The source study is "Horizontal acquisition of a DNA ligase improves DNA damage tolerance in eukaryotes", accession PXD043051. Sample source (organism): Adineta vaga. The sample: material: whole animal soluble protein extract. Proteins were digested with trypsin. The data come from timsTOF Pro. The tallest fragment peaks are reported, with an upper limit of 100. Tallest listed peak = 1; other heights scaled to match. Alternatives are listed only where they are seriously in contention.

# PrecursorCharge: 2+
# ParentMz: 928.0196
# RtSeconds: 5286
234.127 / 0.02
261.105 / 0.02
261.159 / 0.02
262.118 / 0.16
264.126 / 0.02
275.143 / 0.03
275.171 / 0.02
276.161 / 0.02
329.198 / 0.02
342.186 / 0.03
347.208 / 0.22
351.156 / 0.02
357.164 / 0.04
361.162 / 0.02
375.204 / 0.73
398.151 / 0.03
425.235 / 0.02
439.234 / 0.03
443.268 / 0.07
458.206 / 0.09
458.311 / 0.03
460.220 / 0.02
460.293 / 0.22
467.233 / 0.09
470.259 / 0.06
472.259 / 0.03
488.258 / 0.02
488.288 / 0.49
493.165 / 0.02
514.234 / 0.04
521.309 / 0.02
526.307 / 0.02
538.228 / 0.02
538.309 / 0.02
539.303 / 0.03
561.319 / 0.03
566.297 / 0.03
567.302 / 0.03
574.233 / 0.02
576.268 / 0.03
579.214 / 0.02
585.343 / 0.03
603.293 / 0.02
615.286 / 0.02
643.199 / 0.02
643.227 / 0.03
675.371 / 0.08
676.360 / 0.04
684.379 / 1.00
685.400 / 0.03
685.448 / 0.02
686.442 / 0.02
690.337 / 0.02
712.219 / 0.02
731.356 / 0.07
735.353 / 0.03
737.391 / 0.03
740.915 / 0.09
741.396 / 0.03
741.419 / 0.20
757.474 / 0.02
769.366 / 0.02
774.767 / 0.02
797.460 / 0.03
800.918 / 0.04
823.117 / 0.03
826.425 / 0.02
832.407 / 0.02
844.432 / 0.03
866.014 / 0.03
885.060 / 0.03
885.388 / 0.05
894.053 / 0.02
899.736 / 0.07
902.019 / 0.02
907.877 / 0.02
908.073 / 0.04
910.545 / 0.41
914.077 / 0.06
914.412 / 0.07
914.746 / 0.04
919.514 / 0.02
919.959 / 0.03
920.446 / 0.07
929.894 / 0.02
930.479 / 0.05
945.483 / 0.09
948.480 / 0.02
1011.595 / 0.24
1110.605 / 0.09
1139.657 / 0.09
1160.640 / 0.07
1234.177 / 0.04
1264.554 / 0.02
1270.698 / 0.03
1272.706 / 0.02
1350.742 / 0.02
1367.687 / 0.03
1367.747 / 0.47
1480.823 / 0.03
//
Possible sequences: {"GGFILPMQTPGANLILGR": "50%", "GGFIIPMQTPGANLILGR": "50%"}
Neutral mass: 1854.025 Da
Peak annotations (first sequence):
458.31 y4
685.45 y6
910.55 y9
1011.60 y10
1139.66 y11
1270.70 y12
1367.75 y13
684.38 y13 2+
1480.82 y14
740.92 y14 2+
797.46 y15 2+
262.12 b3
375.20 b4
488.29 b5
585.34 b6
844.43 b8
945.48 b9
561.32 y11-H2O 2+
1350.74 y13-NH3
675.37 y13-H2O 2+
826.43 b8-H2O
234.13 a3
347.21 a4
460.29 a5
919.51 precursor-NH3 2+
261.16 internal-FI
342.19 internal-LPM
458.21 internal-PMQT